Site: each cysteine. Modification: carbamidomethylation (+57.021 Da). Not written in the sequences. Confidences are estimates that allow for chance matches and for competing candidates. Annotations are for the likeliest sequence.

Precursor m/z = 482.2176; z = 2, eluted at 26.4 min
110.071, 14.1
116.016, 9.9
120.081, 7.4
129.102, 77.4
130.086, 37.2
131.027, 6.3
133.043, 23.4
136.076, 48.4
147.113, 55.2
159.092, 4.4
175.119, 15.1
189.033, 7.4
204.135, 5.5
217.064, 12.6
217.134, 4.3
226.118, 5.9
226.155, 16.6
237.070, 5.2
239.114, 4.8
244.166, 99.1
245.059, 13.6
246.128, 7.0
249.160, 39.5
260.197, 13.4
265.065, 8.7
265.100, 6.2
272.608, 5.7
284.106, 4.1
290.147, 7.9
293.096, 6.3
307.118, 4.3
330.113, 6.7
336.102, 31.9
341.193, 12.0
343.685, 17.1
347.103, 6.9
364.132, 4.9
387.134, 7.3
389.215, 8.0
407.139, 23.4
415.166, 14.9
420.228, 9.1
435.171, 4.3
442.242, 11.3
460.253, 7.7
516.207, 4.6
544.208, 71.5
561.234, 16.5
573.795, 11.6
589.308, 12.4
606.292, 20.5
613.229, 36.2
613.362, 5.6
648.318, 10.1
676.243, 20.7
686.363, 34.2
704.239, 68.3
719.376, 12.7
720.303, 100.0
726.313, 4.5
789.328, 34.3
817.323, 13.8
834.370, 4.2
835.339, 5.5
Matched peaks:
y1-H2O: 129.102
y1-NH3: 130.086
imm C(cam): 133.043
y1: 147.113
a2: 217.064
b2: 245.059
y2: 260.197
internal GEC: 347.103
b4: 415.166
y3: 420.228
b5: 544.208
y5: 606.292
a6: 676.243
b6: 704.239
y6: 719.376
a7: 789.328
b7: 817.323
Ranked matches: {"M[+15.9949]D[-18.0106]LGECLK": "fairly high"}
Modified residues: oxidation on M1 and dehydration on D2; Formula: C39H66N10O14S2; Precursor mass error: +0.5 ppm; Intensity explained: 41%; Bonds covered: 6 of 7; From protein: Putative RNA-binding protein Luc7-like 2 (LUC7L2, Q9Y383); Protein's organism: Homo sapiens; Stretches of unproven order: M1-D2

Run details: The biological material was derived from Homo sapiens. Conditions of this sample: strain: HEK293T; material: cells; genotype: overexpression of Flag-tagged Amuc_2172; treatment: bait: Flag-Amuc_2172; extract: anti-Flag immunoprecipitation. Digestion enzyme: trypsin. The mass spectrometer used was Orbitrap Fusion Lumos, with HCD as the fragmentation method.